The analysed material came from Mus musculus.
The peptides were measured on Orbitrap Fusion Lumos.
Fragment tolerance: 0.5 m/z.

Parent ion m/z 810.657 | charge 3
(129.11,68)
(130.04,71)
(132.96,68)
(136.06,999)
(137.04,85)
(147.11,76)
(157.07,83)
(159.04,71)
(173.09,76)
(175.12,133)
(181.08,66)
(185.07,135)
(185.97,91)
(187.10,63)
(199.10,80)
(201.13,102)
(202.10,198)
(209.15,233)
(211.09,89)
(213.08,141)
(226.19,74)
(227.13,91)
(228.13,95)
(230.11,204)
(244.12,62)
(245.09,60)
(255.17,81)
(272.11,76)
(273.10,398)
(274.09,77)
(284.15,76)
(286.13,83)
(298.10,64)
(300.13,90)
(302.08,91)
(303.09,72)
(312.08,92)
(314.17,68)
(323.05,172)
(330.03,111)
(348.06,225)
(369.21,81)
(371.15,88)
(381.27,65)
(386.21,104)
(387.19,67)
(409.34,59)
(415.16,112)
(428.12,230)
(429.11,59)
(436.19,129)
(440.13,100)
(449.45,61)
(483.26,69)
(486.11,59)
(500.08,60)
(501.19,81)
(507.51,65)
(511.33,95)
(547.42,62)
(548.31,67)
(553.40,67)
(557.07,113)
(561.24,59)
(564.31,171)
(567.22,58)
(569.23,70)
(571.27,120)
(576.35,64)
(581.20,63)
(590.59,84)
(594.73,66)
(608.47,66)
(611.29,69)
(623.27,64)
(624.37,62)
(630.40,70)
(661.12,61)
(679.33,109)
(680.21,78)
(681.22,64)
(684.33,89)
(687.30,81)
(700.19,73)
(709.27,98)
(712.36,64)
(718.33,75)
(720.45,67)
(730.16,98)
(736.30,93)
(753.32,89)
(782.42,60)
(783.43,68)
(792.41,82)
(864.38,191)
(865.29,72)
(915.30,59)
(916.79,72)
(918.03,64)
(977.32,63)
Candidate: AHNLQDGQLS[Phospho]DTGDLGEDIAS[Phospho]N 0.80 / AHNLQDGQLSDT[Phospho]GDLGEDIAS[Phospho]N 0.20
The fragments leave the site open.
Neutral mass: 2428.949 Da
Assigned peaks, taking the likeliest candidate: y2 (300.13) | y3 (371.15) | b2 (209.15) | b3 (323.05) | b4 (436.19) | b5 (564.31) | b6 (679.33) | b7 (736.30) | b8 (864.38) | b13^2 (709.27) | y2-H3PO4 (202.10) | y3-H3PO4 (273.10) | y4-H3PO4 (386.21) | y5-H3PO4 (501.19) | y7-H3PO4 (687.30) | y9-H3PO4 (915.30) | a2 (181.08) | b8 M+1 (865.29)